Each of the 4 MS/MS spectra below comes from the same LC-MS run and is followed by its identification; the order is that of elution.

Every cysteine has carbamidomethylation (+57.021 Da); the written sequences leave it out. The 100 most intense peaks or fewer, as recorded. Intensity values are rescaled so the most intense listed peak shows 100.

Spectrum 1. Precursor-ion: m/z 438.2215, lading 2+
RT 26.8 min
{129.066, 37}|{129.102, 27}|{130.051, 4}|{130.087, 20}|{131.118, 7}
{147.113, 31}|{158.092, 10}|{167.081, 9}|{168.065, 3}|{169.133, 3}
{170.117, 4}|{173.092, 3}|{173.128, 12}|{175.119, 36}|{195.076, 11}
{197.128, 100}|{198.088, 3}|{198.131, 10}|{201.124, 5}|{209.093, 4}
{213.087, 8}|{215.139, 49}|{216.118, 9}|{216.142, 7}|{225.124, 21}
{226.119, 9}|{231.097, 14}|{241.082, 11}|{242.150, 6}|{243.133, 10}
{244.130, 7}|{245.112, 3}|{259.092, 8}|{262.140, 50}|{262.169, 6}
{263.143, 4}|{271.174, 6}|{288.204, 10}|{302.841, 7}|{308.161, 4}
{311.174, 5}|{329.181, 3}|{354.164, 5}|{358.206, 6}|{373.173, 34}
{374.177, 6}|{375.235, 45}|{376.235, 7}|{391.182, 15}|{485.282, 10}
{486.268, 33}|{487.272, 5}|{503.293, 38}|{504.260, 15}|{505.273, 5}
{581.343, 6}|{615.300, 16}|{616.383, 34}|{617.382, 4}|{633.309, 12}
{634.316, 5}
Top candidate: EIELEDK, almost certain
Formula: C37H62N8O16
Explained intensity: 36%
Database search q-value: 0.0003
Protein's organism: Proteus mirabilis
Order not fixed by the main ion series: E1-I2, E3-L4
Matched peaks:
y2: 262.140
a2: 215.139
y3-H2O: 373.173
y1: 147.113
y1-H2O: 129.102
b2-H2O: 225.124
y1-NH3: 130.087
y5-H2O: 615.300
y3: 391.182
y5: 633.309
b2: 243.133
y2-H2O: 244.130
a2 iso1: 216.142
y3-H2O iso1: 374.177
y5 iso1: 634.316
b3-H2O: 354.164
y2 iso1: 263.143
y2-NH3: 245.112

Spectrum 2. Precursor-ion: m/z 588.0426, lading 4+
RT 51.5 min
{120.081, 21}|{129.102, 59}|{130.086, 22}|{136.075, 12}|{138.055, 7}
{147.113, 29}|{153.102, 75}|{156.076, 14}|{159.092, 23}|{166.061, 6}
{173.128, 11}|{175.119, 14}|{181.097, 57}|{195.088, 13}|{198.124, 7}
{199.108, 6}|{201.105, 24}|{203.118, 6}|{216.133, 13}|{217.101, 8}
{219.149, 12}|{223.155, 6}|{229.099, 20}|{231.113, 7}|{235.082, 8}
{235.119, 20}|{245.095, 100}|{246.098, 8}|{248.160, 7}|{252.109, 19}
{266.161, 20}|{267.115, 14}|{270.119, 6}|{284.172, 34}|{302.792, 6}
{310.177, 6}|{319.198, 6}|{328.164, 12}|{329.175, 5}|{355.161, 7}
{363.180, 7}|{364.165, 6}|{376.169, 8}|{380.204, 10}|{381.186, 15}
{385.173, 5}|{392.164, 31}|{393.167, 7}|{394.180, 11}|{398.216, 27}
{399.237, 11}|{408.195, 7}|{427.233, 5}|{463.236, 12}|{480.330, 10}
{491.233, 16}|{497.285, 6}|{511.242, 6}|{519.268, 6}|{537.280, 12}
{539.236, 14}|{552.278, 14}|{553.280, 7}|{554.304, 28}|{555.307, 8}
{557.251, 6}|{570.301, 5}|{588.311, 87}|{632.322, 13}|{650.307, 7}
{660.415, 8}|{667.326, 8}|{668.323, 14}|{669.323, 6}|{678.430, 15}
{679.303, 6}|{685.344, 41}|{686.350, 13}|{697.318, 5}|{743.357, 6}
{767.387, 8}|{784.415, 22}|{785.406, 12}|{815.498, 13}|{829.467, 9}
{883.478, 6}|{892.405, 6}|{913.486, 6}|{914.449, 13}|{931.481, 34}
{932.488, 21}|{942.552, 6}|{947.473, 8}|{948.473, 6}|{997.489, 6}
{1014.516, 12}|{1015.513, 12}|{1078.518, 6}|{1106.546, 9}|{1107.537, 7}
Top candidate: GHSLTSNMSISKPEQSIGANYK, highly likely
Formula: C99H161N29O35S
Explained intensity: 12%
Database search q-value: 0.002
Protein's organism: Proteus mirabilis
Order not fixed by the main ion series: G1-H2, S3-N7, M8-K12, P13-I17, G18-N20
Matched peaks:
y1-H2O: 129.102
y1: 147.113
y1-NH3: 130.086
y5: 552.278
b2: 195.088
imm. Y: 136.075
y10: 1106.546
y5 iso1: 553.280
y2: 310.177
b7: 697.318
Further peaks fit a co-eluting peptide: RPLIPTHWQPSEATK [z=3] - y2 248.160, y3 319.198, b4 480.330, y6 632.322, b6 678.430

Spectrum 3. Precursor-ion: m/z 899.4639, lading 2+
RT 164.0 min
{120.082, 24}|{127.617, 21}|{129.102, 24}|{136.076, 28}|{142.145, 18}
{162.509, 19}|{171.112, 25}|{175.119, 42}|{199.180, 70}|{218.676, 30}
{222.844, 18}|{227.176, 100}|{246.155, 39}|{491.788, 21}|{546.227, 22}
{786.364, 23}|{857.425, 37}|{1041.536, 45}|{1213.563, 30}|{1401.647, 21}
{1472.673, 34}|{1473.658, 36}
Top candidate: LLVAGMGDALATYFEAR, almost certain
Formula: C81H128N20O24S
Explained intensity: 71%
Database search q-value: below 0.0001
Protein's organism: Proteus mirabilis
Order not fixed by the main ion series: G5-M6, G7-D8, A9-L10, T12-E15
Matched peaks:
b2: 227.176
a2: 199.180
y9: 1041.536
y1: 175.119
y2: 246.155
y7: 857.425
y14: 1472.673
y11: 1213.563
imm. Y: 136.076
int. VA: 171.112
imm. F: 120.082
y6: 786.364
y13: 1401.647

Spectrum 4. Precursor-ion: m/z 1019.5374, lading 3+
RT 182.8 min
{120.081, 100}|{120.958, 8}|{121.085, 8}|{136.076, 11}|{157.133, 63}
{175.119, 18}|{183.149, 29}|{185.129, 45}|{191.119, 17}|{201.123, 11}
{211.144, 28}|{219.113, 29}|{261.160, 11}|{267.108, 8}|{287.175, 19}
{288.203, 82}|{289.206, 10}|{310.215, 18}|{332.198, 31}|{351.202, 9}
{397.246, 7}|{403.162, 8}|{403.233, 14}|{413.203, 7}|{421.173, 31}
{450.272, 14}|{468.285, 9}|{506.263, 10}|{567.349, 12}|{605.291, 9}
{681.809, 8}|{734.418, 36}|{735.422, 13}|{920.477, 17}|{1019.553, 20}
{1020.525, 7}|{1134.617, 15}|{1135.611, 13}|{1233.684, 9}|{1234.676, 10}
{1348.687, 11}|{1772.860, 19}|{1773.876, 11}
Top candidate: AIFASDIPIVSAVGHETDVTIADFIADLR, highly likely
Formula: C138H218N34O44
Explained intensity: 85%
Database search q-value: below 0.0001
Protein's organism: Proteus mirabilis
Order not fixed by the main ion series: A1-I2, S5-D6, I7-V13, G14-T17, T20-I21, A22-D23, F24-D27
Matched peaks:
imm. F: 120.081
y2: 288.203
a2: 157.133
b2: 185.129
y6: 734.418
b3: 332.198
int. FASD: 421.173
int. FA: 219.113
int. IP-CO: 183.149
int. IP: 211.144
y16: 1772.860
y1: 175.119
int. PIV: 310.215
y8: 920.477
int. FA-CO: 191.119
y10: 1134.617
b4: 403.233
y6 iso1: 735.422
y10 iso1: 1135.611
int. PIVSAV: 567.349
y12: 1348.687
int. IF: 261.160
y16 iso1: 1773.876
int. VT: 201.123
y2 iso1: 289.206
y11: 1233.684
b6: 605.291
imm. F iso1: 121.085
int. HE: 267.108
int. SDIP: 413.203
int. PIVS: 397.246

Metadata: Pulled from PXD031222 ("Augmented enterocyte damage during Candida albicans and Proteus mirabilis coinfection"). Organisms in this study: Candida albicans and Proteus mirabilis HI4320. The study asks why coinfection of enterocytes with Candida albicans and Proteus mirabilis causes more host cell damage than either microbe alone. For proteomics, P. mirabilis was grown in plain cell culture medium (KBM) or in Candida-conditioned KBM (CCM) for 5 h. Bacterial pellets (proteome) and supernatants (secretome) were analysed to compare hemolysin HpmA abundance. Recorded for this sample: strain: HI4320; medium: KBM cell culture medium; treatment: none (unconditioned medium); time: 5 h. The protease used was trypsin. Data were collected on Q Exactive HF.